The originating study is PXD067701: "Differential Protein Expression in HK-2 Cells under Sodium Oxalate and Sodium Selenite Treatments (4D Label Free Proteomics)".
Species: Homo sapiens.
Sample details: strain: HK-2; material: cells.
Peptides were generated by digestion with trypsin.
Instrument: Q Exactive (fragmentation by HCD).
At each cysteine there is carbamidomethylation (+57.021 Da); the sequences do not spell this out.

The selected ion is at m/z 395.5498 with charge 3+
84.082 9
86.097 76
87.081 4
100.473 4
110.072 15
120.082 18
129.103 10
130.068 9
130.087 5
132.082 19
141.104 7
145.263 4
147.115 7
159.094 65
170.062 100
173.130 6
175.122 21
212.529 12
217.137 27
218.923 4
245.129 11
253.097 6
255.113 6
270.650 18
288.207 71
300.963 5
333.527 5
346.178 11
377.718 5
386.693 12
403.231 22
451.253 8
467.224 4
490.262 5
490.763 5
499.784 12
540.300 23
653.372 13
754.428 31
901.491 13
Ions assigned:
m/z 175.122: y1
m/z 288.207: y2
m/z 403.231: y3
m/z 540.300: y4
m/z 270.650: y4 2+
m/z 653.372: y5
m/z 754.428: y6
m/z 377.718: y6 2+
m/z 901.491: y7
m/z 451.253: y7 2+
m/z 499.784: y8 2+
m/z 490.763: y8-H2O 2+
m/z 217.137: int(PF-CO)
m/z 245.129: int(PF)
m/z 253.097: int(HD)
m/z 346.178: int(PFT)
m/z 86.097: immonium L/I
m/z 110.072: immonium H
m/z 120.082: immonium F
m/z 159.094: immonium W
Peptide call: WPFTIHDLR, probability 99%
Molecular formula: C57H81N15O13 | Calculated mass: 1183.6138 Da | Bonds covered: 8 of 8 | Observed mass: 1183.628 Da | Peptide ends: one end was not made by the enzyme | Residues the ladder does not order: none